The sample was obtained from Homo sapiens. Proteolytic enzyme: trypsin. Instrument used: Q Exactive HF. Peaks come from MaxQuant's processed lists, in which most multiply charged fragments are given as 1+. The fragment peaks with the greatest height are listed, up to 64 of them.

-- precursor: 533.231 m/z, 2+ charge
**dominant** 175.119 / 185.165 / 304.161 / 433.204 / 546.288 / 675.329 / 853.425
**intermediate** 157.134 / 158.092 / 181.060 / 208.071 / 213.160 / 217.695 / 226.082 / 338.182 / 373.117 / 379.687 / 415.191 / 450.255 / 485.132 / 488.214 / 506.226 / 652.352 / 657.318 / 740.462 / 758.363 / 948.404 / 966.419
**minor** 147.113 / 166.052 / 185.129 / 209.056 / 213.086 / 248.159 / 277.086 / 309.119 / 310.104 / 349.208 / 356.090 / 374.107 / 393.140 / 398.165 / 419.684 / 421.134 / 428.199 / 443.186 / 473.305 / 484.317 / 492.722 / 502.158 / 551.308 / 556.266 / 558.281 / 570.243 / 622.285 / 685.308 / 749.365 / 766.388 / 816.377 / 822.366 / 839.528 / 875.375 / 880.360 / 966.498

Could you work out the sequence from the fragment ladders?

The 2+ precursor at m/z 533.231 corresponds to a neutral mass of 1064.447 Da.

Starting from water plus a proton (19.018), the y series reads from the C-terminus:
y1 175.119: +156.101 = R
y2 304.161: +129.042 = E
y3 433.204: +129.043 = E
y4 546.288: +113.084 = L/I
y5 675.329: +129.041 = E
y6 822.366: +147.037 = M(+15.99)
The whole peptide (MH+) lies 243.09 above the last y ion, matching possibly D + Q, or E + N, or G + W (order not shown)

These steps get as far as (243.09 Da)M[+15.9949]ELEER, leaving the gaps open. Any L could be I.

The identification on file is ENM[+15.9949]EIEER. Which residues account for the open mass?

243.09 = EN (calculated 243.086)
Total: 1064.444 Da calculated, 1064.447 Da from the precursor.

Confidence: high
Peak assignments: 175.119 = y1 +R, 304.161 = y2 +E, 433.204 = y3 +E, 546.288 = y4 +I, 675.329 = y5 +E, 822.366 = y6 +M[+15.9949], 158.092 = y1-17, 415.191 = y3-18, 657.318 = y5-18, 758.363 = y6-64, 226.082 = b2-18, 373.117 = b3-18, 502.158 = b4-18, 277.086 = int(M[+15.9949]E)